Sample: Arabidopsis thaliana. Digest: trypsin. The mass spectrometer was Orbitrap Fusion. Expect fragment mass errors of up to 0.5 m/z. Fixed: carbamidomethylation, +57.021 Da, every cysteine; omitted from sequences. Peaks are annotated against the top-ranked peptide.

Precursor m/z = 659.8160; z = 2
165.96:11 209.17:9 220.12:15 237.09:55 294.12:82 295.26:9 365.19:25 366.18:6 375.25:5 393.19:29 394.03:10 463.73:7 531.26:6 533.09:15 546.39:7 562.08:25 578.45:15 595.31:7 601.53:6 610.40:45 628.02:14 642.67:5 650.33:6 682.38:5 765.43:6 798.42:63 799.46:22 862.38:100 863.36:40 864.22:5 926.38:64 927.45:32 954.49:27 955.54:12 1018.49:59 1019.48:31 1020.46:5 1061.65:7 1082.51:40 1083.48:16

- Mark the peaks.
  y5: 595.31
y6: 682.38
y8: 926.38
y8++: 463.73
y10: 1082.51
y11++: 610.40
b2: 237.09
b3: 294.12
b4: 393.19
b2-NH3: 220.12
b4-H2O: 375.25
a2: 209.17
a4: 365.19
b4 M+1: 394.03
y8 M+1: 927.45
y10 M+1: 1083.48

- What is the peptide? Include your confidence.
  VHGVPM[Oxidation]STATM[Oxidation]R, almost certain

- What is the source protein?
  Glutathione S-transferase F8, chloroplastic (GSTF8, Q96266), residues 54 to 65 (not unique: other genes encoding it, 4).